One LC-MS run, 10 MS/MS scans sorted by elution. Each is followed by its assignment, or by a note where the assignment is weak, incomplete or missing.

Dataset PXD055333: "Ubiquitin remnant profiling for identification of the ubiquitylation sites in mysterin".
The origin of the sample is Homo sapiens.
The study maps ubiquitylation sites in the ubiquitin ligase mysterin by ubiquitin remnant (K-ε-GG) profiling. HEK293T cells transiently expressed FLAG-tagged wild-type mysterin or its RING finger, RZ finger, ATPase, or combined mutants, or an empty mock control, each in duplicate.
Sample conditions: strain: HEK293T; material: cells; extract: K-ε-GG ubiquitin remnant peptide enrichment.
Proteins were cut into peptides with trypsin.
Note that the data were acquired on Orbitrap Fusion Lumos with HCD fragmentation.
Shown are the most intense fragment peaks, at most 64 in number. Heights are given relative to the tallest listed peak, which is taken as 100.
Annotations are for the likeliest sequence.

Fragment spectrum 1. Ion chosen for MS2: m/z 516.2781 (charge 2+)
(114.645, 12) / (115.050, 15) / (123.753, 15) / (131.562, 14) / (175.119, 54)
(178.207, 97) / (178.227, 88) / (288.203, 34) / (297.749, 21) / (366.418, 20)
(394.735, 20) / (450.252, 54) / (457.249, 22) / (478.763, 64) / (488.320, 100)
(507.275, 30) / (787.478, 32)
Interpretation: no peptide assigned
Observed mass: 1030.542 Da

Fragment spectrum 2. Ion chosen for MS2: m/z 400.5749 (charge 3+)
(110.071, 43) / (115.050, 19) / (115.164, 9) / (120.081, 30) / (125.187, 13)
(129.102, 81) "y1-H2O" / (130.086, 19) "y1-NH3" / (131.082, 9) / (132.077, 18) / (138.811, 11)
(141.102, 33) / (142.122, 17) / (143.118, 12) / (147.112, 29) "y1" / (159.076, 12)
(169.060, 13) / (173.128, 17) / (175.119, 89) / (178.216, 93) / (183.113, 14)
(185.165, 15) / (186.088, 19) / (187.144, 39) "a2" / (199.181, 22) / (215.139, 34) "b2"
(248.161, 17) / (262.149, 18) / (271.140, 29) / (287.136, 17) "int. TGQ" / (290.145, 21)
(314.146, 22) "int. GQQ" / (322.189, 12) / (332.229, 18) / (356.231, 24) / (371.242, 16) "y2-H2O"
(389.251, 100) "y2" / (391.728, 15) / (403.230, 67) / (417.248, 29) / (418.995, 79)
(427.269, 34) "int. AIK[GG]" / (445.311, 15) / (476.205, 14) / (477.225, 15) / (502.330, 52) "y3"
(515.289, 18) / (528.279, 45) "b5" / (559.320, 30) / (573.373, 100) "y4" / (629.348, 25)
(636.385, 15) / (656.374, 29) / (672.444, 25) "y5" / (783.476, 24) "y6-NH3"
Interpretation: LTGQQVAIK[GG]K (prob. 0.95)
PTMs: a diglycine remnant of ubiquitin on K9; Chemical formula: C52H94N16O16; Monoisotopic mass: 1198.7034 Da; Protein match: Mitogen-activated protein kinase 7 (MAPK7, Q13164); Location: 76-85; Observed mass: 1198.703 Da

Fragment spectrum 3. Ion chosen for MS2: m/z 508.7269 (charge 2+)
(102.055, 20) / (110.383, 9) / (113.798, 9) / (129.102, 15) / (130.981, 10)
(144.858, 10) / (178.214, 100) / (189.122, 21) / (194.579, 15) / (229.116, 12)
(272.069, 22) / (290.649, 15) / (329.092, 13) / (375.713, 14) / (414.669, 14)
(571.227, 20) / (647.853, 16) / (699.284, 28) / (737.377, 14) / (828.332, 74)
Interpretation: not identified
Observed mass: 1015.439 Da

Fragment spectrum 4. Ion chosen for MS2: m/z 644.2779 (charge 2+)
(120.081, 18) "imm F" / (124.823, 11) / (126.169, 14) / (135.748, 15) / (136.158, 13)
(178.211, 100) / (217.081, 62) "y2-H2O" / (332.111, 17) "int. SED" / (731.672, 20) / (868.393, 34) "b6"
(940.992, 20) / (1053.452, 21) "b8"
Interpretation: K[GG]FSEDFGQES (prob. 0.55)
Observed mass: 1286.541 Da

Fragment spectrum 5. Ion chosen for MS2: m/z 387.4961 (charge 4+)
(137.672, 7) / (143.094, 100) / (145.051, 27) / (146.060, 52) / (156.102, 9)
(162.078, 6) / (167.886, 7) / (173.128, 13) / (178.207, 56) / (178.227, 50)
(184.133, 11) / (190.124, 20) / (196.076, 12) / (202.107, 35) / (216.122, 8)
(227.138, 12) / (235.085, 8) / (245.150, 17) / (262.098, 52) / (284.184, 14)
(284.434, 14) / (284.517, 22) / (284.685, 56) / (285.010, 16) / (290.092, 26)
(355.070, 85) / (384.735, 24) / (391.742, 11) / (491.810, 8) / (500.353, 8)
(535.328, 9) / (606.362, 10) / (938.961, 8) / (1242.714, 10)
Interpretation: unassigned
Observed mass: 1545.955 Da

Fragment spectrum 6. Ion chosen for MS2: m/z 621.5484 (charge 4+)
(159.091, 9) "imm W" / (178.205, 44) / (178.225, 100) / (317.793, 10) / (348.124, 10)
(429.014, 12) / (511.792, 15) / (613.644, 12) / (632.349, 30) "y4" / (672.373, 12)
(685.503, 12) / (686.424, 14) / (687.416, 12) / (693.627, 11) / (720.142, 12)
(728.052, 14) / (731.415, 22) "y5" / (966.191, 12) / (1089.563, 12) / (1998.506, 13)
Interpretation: LC[Carbamidomethyl]SWNHYNMQYALAVSK[GG]QR (prob. 0.60)
Observed mass: 2482.164 Da

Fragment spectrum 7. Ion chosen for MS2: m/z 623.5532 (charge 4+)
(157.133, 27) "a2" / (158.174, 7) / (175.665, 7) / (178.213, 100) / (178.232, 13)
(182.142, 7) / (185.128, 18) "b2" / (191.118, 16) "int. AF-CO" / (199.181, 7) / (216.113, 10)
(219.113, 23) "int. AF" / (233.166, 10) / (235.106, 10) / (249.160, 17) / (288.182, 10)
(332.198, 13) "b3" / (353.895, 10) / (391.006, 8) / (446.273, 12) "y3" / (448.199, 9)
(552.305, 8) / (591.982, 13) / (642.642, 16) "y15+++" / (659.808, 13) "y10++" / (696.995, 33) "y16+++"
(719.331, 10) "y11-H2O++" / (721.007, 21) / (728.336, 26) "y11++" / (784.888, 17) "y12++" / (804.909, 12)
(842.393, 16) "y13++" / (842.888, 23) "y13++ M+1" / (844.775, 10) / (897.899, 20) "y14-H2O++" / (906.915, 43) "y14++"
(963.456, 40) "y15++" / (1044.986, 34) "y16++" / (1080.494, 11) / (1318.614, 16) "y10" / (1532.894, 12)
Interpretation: LAFAYLEDLHSEFDEQHGKK[GG] (prob. 0.55); or LAFAYLEDLHSEFDEQHGK[GG]K (prob. 0.40)
Too few site-determining ions to place the modification firmly.
Protein match: Vesicle-trafficking protein SEC22b (SEC22B, O75396); Location: 83-102; Observed mass: 2490.184 Da

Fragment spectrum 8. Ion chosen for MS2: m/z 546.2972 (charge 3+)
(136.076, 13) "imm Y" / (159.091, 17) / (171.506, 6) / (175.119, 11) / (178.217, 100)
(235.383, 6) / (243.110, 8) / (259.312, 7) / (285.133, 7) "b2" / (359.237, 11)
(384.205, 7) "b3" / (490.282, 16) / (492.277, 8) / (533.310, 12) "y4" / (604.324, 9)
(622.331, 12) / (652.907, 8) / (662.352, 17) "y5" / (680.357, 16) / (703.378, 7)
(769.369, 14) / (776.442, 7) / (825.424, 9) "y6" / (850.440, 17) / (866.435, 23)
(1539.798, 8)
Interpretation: FHVLLTTYEIC[Carbamidomethyl]LK (prob. 0.90)
PTMs: carbamidomethylation on C11; Chemical formula: C77H121N17O20S; Monoisotopic mass: 1635.8695 Da; Protein match: Chromodomain-helicase-DNA-binding protein 1-like (CHD1L, Q86WJ1); Location: 146-158; Observed mass: 1635.870 Da

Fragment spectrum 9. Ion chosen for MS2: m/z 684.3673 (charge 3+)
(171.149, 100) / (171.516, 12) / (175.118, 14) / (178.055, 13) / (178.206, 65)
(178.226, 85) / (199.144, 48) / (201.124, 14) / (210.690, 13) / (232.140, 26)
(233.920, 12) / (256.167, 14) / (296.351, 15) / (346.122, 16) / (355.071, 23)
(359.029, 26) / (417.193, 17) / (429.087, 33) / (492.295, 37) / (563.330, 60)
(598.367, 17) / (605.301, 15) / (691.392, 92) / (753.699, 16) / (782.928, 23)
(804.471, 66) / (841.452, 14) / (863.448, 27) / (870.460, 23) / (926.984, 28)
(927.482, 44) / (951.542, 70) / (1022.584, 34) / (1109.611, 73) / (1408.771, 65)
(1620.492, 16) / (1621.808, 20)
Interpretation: no confident match
Observed mass: 2050.080 Da

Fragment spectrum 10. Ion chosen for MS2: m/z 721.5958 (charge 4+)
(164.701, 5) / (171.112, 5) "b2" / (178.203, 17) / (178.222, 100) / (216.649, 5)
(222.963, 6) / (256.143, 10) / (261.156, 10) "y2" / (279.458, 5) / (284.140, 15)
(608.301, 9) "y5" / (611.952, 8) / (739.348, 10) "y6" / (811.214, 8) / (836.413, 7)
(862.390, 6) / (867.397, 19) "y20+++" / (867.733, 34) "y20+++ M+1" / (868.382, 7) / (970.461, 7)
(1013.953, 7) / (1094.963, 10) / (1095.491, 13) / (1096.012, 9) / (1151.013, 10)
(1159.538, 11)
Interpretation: LGIPWQYSENEK[GG]HGMFLMAFENK (prob. 0.60)
Observed mass: 2882.354 Da